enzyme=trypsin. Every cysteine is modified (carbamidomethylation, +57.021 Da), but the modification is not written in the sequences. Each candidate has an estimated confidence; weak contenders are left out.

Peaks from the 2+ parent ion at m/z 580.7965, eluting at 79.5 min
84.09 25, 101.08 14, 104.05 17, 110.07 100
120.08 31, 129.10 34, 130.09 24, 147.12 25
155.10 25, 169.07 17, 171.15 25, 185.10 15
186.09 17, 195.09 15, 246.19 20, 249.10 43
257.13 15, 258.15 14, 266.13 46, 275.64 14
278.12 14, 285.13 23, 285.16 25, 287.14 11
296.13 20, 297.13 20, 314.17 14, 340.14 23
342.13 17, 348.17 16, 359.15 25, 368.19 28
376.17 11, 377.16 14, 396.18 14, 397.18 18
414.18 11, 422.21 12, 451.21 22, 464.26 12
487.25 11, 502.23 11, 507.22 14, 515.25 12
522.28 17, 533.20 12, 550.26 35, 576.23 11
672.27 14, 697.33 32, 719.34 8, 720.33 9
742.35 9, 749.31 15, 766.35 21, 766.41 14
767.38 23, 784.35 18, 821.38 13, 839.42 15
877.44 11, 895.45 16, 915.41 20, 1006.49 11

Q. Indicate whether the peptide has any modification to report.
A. No, there is none to report.

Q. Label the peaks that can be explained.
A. 104.05 M immonium | 246.19 y(2) | 249.10 b(2)-NH3 | 266.13 b(2) | 275.64 b(5)^2 | 376.17 b(3)-H2O | 377.16 b(3)-NH3 | 451.21 b(4) | 522.28 a(5) | 550.26 b(5) | 697.33 b(6) | 766.35 b(7)-H2O | 915.41 b(8) | 1006.49 y(9)-NH3

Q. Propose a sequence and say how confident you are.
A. HQQGVFSMVK
Certainty: confident
Other possibilities: none

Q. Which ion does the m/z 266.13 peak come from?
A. It is b(2) at m/z 266.13: the first 2 residues (HQ), charge 1+.

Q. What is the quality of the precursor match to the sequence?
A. The calculated value is m/z 580.7977, and the resulting error is -2.0 ppm.

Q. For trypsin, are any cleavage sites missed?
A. Count: 0.